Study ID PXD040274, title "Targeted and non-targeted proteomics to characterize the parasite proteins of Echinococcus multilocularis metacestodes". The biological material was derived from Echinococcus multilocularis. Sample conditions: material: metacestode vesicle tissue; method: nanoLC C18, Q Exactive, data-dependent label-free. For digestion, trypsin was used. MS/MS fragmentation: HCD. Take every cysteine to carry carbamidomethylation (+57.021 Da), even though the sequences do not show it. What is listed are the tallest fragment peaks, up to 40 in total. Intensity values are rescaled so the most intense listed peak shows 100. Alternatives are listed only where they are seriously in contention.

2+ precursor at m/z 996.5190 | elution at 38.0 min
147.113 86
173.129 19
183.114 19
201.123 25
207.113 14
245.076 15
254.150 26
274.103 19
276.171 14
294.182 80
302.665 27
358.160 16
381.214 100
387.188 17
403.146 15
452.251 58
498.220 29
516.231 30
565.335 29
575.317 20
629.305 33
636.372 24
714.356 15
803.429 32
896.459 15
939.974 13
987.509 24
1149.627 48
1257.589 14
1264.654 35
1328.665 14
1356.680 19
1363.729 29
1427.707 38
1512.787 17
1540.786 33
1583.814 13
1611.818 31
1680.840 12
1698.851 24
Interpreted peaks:
y1: 147.113
y2: 294.182
y3: 381.214
y4: 452.251
y5: 565.335
y6: 636.372
y10: 1149.627
y10(2+): 575.317
y11: 1264.654
y12: 1363.729
y14(2+): 803.429
y16(2+): 896.459
y17(2+): 939.974
b2: 201.123
b4: 387.188
b5: 516.231
b11: 1257.589
b13: 1427.707
b13(2+): 714.356
b14: 1540.786
b15: 1611.818
b16: 1698.851
y2-H2O: 276.171
b2-H2O: 183.114
b3-H2O: 254.150
b5-H2O: 498.220
b16-H2O: 1680.840
a2: 173.129
a14: 1512.787
precursor-H2O(2+): 987.509
int DE: 245.076
int SAD: 274.103
int DEL: 358.160
int SADE: 403.146
Shortlist:
  LSADELVDEREVALASFK: 0.99
Molecular formula: C87H142N22O31; Precursor error: +1.2 ppm; Explained intensity: 89%; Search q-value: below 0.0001; Species: Echinococcus multilocularis; Measured neutral mass: 1991.023 Da; Residues whose order the peaks leave open: A3-D4, E9-E11